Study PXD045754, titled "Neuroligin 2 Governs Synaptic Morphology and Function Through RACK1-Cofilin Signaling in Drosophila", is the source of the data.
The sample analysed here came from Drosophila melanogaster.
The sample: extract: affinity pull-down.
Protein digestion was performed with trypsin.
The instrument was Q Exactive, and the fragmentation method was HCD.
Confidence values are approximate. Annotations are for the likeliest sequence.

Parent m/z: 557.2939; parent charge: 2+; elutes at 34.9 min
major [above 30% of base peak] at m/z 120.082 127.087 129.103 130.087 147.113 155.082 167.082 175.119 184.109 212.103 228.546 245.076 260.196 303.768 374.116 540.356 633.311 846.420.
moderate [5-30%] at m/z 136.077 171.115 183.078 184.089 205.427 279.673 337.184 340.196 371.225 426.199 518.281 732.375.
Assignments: y1 (147.113), y2 (260.196), y4 (518.281), y5 (633.311), y6 (732.375), y7 (846.420), b2 (171.115), y1-H2O (129.103), y1-NH3 (130.087), y3-H2O (371.225), DEE internal (374.116), PNVD internal (426.199)
Candidates: {"IGPNVDEEIK": 0.99}
Elemental formula: C48H80N12O18 | Calculated monoisotopic mass: 1112.5714 Da | Explained intensity: 50% | From protein: RE31492p (vari, Q8SXI6) | Taxon: Drosophila melanogaster | Observed mass: 1112.573 Da | Residues the ladder does not order: I1-G2